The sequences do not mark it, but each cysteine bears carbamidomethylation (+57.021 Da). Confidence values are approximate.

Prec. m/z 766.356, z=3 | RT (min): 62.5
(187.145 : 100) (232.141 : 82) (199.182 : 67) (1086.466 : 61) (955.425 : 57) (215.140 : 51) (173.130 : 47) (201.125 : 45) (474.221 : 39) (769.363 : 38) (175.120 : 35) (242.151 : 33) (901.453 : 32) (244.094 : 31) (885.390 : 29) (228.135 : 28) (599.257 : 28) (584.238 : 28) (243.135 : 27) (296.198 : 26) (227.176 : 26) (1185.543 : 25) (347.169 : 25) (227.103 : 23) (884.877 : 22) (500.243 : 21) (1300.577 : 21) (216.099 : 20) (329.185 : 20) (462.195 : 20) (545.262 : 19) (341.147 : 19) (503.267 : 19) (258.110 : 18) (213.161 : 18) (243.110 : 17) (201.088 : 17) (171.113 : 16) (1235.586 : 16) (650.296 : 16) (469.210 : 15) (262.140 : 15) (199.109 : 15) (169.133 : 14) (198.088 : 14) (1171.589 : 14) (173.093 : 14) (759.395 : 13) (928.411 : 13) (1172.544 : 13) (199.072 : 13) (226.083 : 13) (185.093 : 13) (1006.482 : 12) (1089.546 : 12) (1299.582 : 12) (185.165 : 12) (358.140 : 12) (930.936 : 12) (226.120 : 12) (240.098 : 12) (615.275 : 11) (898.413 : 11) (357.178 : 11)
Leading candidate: ISIQSPENQDVMGEGLHDN[+0.9840]GR
Probability: 0.99
Formula: C93H149N29O37S; Intensity explained: 44%; Cleavages seen: 14 of 20; Measured neutral mass: 2296.046 Da; Order not shown by the fragments: I1-S2, I3-Q4, P6-Q9, G15-L16
Annotated peaks:
175.120	y1
232.141	y2
347.169	y3
462.195	y4
599.257	y5
769.363	y7
898.413	y8
955.425	y9
1086.466	y10
1185.543	y11
1300.577	y12
884.877	y16++
928.411	y17++
201.125	b2
469.210	y9-H2O++
296.198	b3-H2O
173.130	a2
226.083	int. GEG-H2O
244.094	int. GEG
329.185	int. SIQ
341.147	int. PEN
357.178	int. GEGL
358.140	int. NQD
584.238	int. PENQD

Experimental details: Organisms in this study: Candidatus Kuenenia stuttgartensis and Candidatus Brocadia sapporoensis. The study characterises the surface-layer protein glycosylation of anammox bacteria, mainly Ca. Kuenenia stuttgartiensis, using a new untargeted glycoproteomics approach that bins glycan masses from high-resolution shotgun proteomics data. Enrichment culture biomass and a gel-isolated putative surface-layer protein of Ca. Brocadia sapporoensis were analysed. Recorded for this sample: material: enrichment culture biomass. Digested with trypsin. The instrument in this experiment was Q Exactive; ions were fragmented by HCD.